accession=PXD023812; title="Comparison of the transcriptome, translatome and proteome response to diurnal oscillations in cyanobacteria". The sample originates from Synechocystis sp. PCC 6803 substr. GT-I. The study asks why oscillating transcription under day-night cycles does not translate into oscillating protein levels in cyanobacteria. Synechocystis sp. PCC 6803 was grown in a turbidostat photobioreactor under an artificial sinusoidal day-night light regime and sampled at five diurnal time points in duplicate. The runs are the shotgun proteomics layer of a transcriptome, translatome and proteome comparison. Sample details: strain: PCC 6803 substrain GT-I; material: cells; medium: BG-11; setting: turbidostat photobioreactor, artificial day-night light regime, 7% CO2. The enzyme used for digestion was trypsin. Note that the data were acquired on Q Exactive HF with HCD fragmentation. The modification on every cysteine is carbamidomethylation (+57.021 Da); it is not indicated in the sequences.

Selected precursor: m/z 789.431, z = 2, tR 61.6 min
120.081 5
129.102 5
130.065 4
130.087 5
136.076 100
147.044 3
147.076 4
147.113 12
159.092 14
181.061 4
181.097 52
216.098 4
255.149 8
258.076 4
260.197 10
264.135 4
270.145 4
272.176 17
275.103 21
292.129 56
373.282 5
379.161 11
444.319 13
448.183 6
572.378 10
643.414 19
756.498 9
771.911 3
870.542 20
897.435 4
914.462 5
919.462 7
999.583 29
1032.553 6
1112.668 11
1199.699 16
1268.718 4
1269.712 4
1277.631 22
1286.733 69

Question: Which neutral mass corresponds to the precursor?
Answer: 1576.847 Da [(m/z − 1.00728) × 2].

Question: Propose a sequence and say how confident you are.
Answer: YQSSLENLAQALLK, 99%

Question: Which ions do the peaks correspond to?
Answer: imm(Y) at 136.076, y12 at 1286.733, b2 at 292.129, y9 at 999.583, b2-NH3 at 275.103, y8 at 870.542, y6 at 643.414, y11 at 1199.699, y4 at 444.319, y1 at 147.113, y10 at 1112.668, b3 at 379.161, y2 at 260.197, y5 at 572.378, y7 at 756.498, b4-H2O at 448.183, y3 at 373.282, y1-H2O at 129.102, y1-NH3 at 130.087, y12-NH3 at 1269.712, a2 at 264.135, y12-H2O at 1268.718, internal-QS at 216.098

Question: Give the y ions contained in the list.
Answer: y1, y2, y3, y4, y5, y6, y7, y8, y9, y10, y11 and y12.

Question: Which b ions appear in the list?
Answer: b2 and b3.

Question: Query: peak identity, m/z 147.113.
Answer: The ion y1 gives the peak at m/z 147.113; it corresponds to the last residue (K), charge 1+.

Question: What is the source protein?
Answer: Slr0654 protein (slr0654, P74566), residues 169 to 182.